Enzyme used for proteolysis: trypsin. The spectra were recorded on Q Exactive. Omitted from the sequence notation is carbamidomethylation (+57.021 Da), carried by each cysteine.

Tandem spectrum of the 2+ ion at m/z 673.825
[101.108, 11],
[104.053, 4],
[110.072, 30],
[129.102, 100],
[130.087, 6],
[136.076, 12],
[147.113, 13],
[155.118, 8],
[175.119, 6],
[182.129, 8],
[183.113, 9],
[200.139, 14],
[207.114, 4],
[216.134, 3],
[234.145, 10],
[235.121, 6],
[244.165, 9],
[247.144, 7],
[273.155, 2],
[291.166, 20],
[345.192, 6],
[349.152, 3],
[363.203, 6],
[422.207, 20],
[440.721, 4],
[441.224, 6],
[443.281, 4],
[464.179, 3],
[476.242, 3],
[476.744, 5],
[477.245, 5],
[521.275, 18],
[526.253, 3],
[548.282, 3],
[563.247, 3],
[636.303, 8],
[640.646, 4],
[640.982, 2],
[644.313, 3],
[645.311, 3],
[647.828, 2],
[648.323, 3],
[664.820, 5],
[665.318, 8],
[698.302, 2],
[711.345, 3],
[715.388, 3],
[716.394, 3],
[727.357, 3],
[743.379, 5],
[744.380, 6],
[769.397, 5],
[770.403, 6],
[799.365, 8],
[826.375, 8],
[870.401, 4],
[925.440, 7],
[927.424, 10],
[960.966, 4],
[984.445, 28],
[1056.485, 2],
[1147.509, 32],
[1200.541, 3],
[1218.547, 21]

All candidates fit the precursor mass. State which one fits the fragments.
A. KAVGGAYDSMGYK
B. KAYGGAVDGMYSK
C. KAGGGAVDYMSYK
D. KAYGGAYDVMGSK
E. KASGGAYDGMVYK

D; KAYGGAYDVMGSK. Per candidate, the matched b and y ions number 5 for A, 13 for B, 5 for C, 21 for D and 5 for E.

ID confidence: 99%
Ions assigned: 101.108 -> a1, 104.053 -> M immonium, 129.102 -> y1-H2O, 130.087 -> y1-NH3, 136.076 -> Y immonium, 147.113 -> y1, 182.129 -> b2-H2O, 183.113 -> b2-NH3, 200.139 -> b2, 216.134 -> y2-H2O, 234.145 -> y2, 273.155 -> y3-H2O, 291.166 -> y3, 345.192 -> b3-H2O, 349.152 -> internal AYGG, 363.203 -> b3, 422.207 -> y4, 477.245 -> b5, 521.275 -> y5, 548.282 -> b6, 636.303 -> y6, 664.820 -> precursor-H2O^2+, 711.345 -> b7, 799.365 -> y7, 826.375 -> b8, 870.401 -> y8, 925.440 -> b9, 927.424 -> y9, 984.445 -> y10, 1056.485 -> b10, 1147.509 -> y11, 1200.541 -> b12, 1218.547 -> y12